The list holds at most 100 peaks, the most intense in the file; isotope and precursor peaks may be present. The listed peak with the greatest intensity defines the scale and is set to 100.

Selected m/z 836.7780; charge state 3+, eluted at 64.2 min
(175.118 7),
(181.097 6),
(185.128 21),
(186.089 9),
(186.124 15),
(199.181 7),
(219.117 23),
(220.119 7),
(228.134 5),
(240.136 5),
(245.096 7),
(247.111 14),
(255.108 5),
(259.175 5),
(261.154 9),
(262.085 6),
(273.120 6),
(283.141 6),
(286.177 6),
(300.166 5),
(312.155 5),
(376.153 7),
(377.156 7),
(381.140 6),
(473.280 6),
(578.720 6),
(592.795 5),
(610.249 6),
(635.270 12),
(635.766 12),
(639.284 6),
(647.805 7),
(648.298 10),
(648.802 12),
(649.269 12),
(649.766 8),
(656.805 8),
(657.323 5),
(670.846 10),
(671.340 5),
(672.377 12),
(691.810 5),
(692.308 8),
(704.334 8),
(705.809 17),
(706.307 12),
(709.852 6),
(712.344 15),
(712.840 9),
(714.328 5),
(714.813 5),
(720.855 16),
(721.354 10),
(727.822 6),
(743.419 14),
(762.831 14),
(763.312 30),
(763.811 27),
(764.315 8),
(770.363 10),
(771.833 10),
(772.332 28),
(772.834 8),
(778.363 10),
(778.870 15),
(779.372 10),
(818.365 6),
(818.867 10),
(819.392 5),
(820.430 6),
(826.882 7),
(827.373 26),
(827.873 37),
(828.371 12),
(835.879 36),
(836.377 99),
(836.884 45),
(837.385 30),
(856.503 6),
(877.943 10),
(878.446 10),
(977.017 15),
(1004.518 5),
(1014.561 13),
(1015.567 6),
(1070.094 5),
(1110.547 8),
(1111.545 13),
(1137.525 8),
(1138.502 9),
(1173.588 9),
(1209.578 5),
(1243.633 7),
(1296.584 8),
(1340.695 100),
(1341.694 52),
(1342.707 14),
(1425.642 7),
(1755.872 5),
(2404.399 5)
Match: ALGQSVVVDNK[Carboxymethyl]PGGNGTIAAQAVQR 30%
Assigned peaks:
175.118  y1
185.128  b2
473.280  y4
672.377  y6
743.419  y7
820.430  y16^2
856.503  y8
877.943  y17^2
878.446  y17^2 M+1
977.017  y19^2
1014.561  y10
1015.567  y10 M+1

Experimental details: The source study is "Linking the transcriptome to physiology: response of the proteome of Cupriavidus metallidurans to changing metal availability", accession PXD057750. Source organism: Cupriavidus metallidurans CH34. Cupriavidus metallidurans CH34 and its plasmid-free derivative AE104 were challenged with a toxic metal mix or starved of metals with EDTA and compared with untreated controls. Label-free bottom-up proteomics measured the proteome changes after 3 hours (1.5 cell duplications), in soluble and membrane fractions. The sample: medium: Tris-buffered mineral salt medium with sodium gluconate. Enzyme used for proteolysis: trypsin. The fragmentation method was HCD, and the measurements were made on Orbitrap Exploris 480.